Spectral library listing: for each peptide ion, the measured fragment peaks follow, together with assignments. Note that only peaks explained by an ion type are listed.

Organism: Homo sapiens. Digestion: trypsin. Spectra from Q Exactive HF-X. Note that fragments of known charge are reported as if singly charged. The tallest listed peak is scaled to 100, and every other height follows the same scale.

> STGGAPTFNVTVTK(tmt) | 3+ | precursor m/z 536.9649
120.081 -> 28 F immonium
161.092 -> 17 a2
169.098 -> 4 internal AP
171.077 -> 9 b2-H2O
171.113 -> 9 internal PT-CO
173.129 -> 20 internal VT-CO
181.098 -> 12 internal PT-H2O
186.088 -> 3 internal GGA
189.087 -> 12 b2
199.108 -> 12 internal PT
201.124 -> 6 internal VT
216.099 -> 5 internal TGG
228.099 -> 5 b3-H2O
230.171 -> 47 tag ion
262.119 -> 12 internal FN
285.120 -> 4 b4-H2O
287.135 -> 3 internal TGGA
303.130 -> 4 b4
346.175 -> 6 a5
356.157 -> 6 b5-H2O
363.167 -> 3 internal TFN
374.168 -> 5 b5
376.277 -> 48 y1
459.315 -> 3 y2-H2O
460.221 -> 20 internal PTFN
477.325 -> 100 y2
554.259 -> 3 b7-H2O
559.288 -> 4 internal PTFNV
576.393 -> 34 y3
677.441 -> 38 y4
776.510 -> 5 y5
How sure: very high

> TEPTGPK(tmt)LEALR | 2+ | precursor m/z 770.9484
112.087 -> 3 R-NH3 immonium
158.093 -> 5 y1-NH3
171.113 -> 5 internal PT-CO
175.119 -> 30 y1
199.108 -> 7 internal PT
203.103 -> 24 a2
230.171 -> 37 tag ion
231.098 -> 12 b2
238.119 -> 4 internal PTG-H2O
256.130 -> 2 internal PTG
288.204 -> 3 y2
359.241 -> 13 y3
601.368 -> 2 y5
646.899 -> 3 y10-H2O^2
823.527 -> 3 internal PTGPK(tmt)L
1055.680 -> 10 y7
1095.675 -> 4 y8-NH3
1112.702 -> 22 y8
1213.750 -> 11 y9
1293.780 -> 9 y10-NH3
1310.803 -> 100 y10
1421.834 -> 5 y11-H2O
1439.845 -> 5 y11
1540.894 -> 36 prec
How sure: very high

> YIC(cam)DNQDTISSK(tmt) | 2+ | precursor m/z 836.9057
101.071 -> 4 Q immonium
133.043 -> 29 C(cam) immonium
136.076 -> 41 Y immonium
230.171 -> 49 tag ion
243.110 -> 4 internal NQ
249.160 -> 43 a2
274.123 -> 4 internal IC(cam)
276.066 -> 21 internal C(cam)D
277.156 -> 13 b2
358.137 -> 5 internal DNQ
376.277 -> 29 y1
390.109 -> 16 internal C(cam)DN
437.187 -> 5 b3
463.309 -> 36 y2
518.168 -> 5 internal C(cam)DNQ
532.331 -> 4 y3-H2O
550.341 -> 100 y3
663.426 -> 30 y4
764.474 -> 35 y5
879.501 -> 12 y6
990.537 -> 6 y7-NH3
1007.560 -> 7 y7
1236.629 -> 6 y9
How sure: very high

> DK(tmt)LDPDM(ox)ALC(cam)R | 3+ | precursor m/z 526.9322
112.087 -> 8 R-NH3 immonium
133.043 -> 4 C(cam) immonium
158.093 -> 12 y1-NH3
175.120 -> 43 y1
230.171 -> 100 tag ion
318.124 -> 7 y2-NH3
335.151 -> 7 y2
445.301 -> 11 a2
448.235 -> 9 y3
473.294 -> 68 b2
519.273 -> 14 y4
558.382 -> 5 a3
586.378 -> 16 b3
602.309 -> 27 y5-CH4SO
666.308 -> 6 y5
701.405 -> 22 b4
717.337 -> 21 y6-CH4SO
781.336 -> 7 y6
814.391 -> 16 y7-CH4SO
815.393 -> 16 y7-CH4SO iso1
878.389 -> 7 y7
How sure: very high

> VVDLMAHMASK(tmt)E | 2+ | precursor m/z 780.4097
104.053 -> 5 M immonium
110.071 -> 40 H immonium
171.150 -> 22 a2
181.109 -> 7 internal AH-CO
199.145 -> 21 b2
201.124 -> 7 internal DL-CO
203.085 -> 3 internal MA
209.104 -> 15 internal AH
215.103 -> 3 internal VD
217.138 -> 3 internal LM-CO
229.119 -> 10 internal DL
230.171 -> 62 tag ion
241.112 -> 3 internal HM-CO
245.133 -> 4 internal LM
269.108 -> 14 internal HM
314.172 -> 100 b3
328.188 -> 13 internal VDL
340.145 -> 20 internal MAH
360.160 -> 12 internal DLM
399.261 -> 14 a4
427.256 -> 16 b4
431.197 -> 8 internal DLMA
445.299 -> 3 internal SK(tmt)
459.228 -> 5 internal VDLM
466.248 -> 9 y6^2
505.319 -> 16 y2
516.335 -> 3 internal ASK(tmt)
558.297 -> 3 b5
592.352 -> 40 y3
629.335 -> 3 b6
645.379 -> 3 y4-H2O
647.376 -> 4 internal MASK(tmt)
663.389 -> 80 y4
766.391 -> 6 b7
776.419 -> 3 y5-H2O
794.430 -> 75 y5
931.490 -> 16 y6
1002.526 -> 32 y7
How sure: very high